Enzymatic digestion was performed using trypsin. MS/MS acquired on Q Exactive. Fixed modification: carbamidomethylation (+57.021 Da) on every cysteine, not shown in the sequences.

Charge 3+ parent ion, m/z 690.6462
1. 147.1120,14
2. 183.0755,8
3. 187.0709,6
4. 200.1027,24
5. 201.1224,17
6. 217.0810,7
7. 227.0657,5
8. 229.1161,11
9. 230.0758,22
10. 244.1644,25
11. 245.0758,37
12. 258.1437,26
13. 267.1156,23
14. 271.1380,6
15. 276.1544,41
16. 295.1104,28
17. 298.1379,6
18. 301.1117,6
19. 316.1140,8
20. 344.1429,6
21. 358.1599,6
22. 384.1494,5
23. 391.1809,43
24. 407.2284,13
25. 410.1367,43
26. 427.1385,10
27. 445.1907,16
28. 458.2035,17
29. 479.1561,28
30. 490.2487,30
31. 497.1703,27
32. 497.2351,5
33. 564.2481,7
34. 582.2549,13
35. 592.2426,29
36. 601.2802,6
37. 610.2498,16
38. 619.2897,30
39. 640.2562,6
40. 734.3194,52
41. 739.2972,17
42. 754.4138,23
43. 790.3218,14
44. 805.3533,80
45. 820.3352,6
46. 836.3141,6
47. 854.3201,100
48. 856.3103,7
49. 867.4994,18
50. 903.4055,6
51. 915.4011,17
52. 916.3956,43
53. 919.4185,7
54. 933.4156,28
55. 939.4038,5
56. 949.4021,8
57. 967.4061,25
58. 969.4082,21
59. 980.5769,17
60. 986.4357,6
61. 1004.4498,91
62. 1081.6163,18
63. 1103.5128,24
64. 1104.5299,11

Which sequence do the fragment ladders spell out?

Precursor at m/z 690.6462 and 3+, hence neutral mass 2068.917 Da.

Stepping through the y ions from the C-terminus, beginning from water plus a proton (19.018):
y1 147.1120: +128.0942 = K
y2 276.1544: +129.0424 = E
y3 391.1809: +115.0265 = D
y4 490.2487: +99.0678 = V
y5 619.2897: +129.0410 = E
y6 734.3194: +115.0297 = D
y7 805.3533: +71.0339 = A
y8 933.4156: +128.0623 = Q
y9 1004.4498: +71.0342 = A
y10 1103.5128: +99.0630 = V
The gap from the last y ion to the whole peptide (MH+) is 966.41, which corresponds to an unassigned stretch

The b series goes from the N-terminus, and its starting value is a proton (1.007):
b2 295.1104: +294.1031 = a gap that fits F + M(+15.99), or M + Y (order open)
b3 410.1367: +115.0263 = D
b4 497.1703: +87.0336 = S
b5 610.2498: +113.0795 = L/I
b6 739.2972: +129.0474 = E
b7 854.3201: +115.0229 = D
b8 967.4061: +113.0860 = L/I

These singly charged ions give only part of the sequence: [294.1031]DSLEDLVAQADEVDEK. L stands for leucine or isoleucine, which have the same mass.

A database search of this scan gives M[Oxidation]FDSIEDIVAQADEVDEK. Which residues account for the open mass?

M[Oxidation]F weighs 294.104, for the gap of 294.1031.
Whole peptide: calculated 2068.915 Da, measured 2068.917.

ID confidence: 0.99
Annotated peaks: {"y1": 147.11, "internal AD": 187.07, "internal AQ": 200.10, "internal SI": 201.12, "internal ED-CO": 217.08, "internal ED-H2O": 227.07, "internal DI": 229.12, "internal ED": 245.08, "y2-H2O": 258.14, "a2": 267.12, "internal AQA": 271.14, "y2": 276.15, "b2": 295.11, "internal ADE": 316.11, "internal DEV": 344.14, "internal IED": 358.16, "y3": 391.18, "b3": 410.14, "internal DSIE": 445.19, "y8-H2O++": 458.20, "b4-H2O": 479.16, "y4": 490.25, "b4": 497.17, "a5": 582.25, "b5-H2O": 592.24, "y5-H2O": 601.28, "b5": 610.25, "y5": 619.29, "y6": 734.32, "b6": 739.30, "b7-CH4SO": 790.32, "y7": 805.35, "b7-H2O": 836.31, "b7": 854.32, "b8-CH4SO": 903.41, "y8-H2O": 915.40, "y8-NH3": 916.40, "y8": 933.42, "a8": 939.40, "b8-H2O": 949.40, "b8": 967.41, "y9-H2O": 986.44, "y9": 1004.45, "y10": 1103.51}